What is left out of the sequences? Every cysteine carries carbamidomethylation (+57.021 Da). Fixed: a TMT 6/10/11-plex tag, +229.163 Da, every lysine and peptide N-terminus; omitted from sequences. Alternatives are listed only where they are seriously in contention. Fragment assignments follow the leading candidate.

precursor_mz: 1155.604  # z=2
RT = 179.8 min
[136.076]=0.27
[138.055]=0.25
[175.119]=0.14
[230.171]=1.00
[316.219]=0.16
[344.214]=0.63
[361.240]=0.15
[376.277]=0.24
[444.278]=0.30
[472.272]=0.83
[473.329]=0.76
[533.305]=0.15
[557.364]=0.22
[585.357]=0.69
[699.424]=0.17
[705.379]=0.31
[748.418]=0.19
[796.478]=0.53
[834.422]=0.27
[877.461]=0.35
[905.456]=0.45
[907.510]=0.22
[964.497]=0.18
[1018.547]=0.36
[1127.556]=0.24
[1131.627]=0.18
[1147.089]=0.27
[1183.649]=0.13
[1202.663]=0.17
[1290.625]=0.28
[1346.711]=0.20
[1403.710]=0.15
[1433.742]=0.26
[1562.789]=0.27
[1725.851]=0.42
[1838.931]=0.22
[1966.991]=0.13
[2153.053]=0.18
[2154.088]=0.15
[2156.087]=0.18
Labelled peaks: y1 +R 175.119, y5 533.305, y8 +NFI 907.510, y10 +YL 1183.649, y11 +Y 1346.711, y12 +S 1433.742, y13 +E 1562.789, y14 +Y 1725.851, y15 +L 1838.931, y16 +Q 1966.991, b1 +N 344.214, b2 +Q 472.272, b3 +L 585.357, b4 +Y 748.418, b5 +E 877.461, b6 +S 964.497, b7 +Y 1127.556, b8 +Y 1290.625, b9 +L 1403.710, a1 316.219, a2 444.278, a3 557.364, prec-NH3^2 1147.089, Imm-Y 136.076, whole tag 230.171
Ranking: {"NQLYESYYLNFISAISR": "near certain"}
Modified residues: only the fixed ones
Elemental formula: C104[13C]4H161N24[15N]O31
Calculated monoisotopic mass: 2309.1895 Da
Intensity explained: 65%
Organism: Homo sapiens
Stretches of unproven order: N10-I12, S13-S16
Another precursor seems to contribute: NVFDEAILAALEPPEPK [z=2] - y1 376.277, y2 473.329, y4 699.424, b4 705.379, y5 796.478, b5 834.422, b6 905.456, b7 1018.547, b8 1131.627, b9 1202.663

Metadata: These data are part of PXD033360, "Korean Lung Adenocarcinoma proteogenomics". Organism of origin: Homo sapiens. Conditions of this sample: material: lung tissue; clinical group: never-smoker lung adenocarcinoma without EGFR or ALK alteration; extract: tryptic peptides, high-pH reversed-phase fraction, global proteome; fraction: 20. Proteins were subjected to digestion with trypsin. Spectra were acquired by HCD fragmentation; the instrument was Q Exactive.